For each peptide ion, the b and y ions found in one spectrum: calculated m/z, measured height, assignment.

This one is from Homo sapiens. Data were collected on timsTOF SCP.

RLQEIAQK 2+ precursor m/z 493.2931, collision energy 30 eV
270.192,0.38 (b2)
346.208,0.07 (y3)
398.251,0.43 (b3)
527.294,0.36 (b4)
588.335,0.15 (y5)
640.378,0.79 (b5)
711.415,1.00 (b6)
839.473,0.14 (b7)

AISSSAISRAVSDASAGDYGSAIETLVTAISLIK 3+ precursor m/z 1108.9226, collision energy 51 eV
472.762,1.00 (b10^2)
644.434,0.60 (y6)
844.550,0.40 (y8)
1043.584,0.86 (b11)
1187.725,0.40 (y11)

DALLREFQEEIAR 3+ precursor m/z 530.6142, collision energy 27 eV
359.240,0.89 (y3)
487.259,0.52 (b8^2)
488.283,1.00 (y4)
589.302,0.77 (y9^2)
617.325,0.57 (y5)
645.844,0.90 (y10^2)
702.386,1.00 (y11^2)
737.904,0.40 (y12^2)
745.384,0.88 (y6)
845.452,0.43 (b7)

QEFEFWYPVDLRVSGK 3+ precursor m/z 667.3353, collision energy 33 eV
485.788,1.00 (y9^2)
659.420,0.51 (y6)
733.893,0.14 (y12^2)
774.447,0.32 (y7)
867.367,0.52 (b6)
970.568,0.59 (y9)
1133.631,0.23 (y10)

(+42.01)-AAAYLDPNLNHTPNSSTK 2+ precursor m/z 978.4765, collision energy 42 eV
248.160,0.62 (y2)
256.129,0.53 (b3)
335.193,0.64 (y3)
419.193,0.58 (b4)
422.225,0.76 (y4)
532.277,0.59 (b5)
633.320,0.73 (y6)
647.304,0.71 (b6)
734.368,0.71 (y7)
858.399,0.70 (b8)
871.427,0.42 (y8)
985.470,0.67 (y9)
1098.554,1.00 (y10)
1212.597,0.42 (y11)
1309.650,0.44 (y12)